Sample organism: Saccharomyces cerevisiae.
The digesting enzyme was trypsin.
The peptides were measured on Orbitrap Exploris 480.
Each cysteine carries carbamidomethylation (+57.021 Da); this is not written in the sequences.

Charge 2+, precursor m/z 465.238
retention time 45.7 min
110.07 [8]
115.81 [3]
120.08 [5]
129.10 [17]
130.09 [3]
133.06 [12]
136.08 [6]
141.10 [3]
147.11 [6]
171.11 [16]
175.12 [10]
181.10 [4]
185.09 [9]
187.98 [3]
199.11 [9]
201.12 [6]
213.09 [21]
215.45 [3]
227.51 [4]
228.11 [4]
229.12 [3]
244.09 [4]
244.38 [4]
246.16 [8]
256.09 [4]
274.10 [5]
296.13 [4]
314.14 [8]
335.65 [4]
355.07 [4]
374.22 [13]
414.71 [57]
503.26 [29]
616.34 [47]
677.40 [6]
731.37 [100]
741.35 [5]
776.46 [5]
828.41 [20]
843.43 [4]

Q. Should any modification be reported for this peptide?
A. No, none.

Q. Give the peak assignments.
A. 175.12 is y1 +R; 246.16 is y2 +A; 374.22 is y3 +Q; 503.26 is y4 +E; 616.34 is y5 +L; 731.37 is y6 +D; 414.71 is y7^2+ +P; 199.11 is b2 +TP; 314.14 is b3 +D; 181.10 is b2-18; 296.13 is b3-18; 171.11 is a2; 185.09 is int PD-28; 213.09 is int PD

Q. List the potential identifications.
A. TPDLEQAR (prob. 99%)

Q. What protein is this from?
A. Mitochondrial 2-methylisocitrate lyase ICL2 (ICL2, Q12031), residues 434 to 441.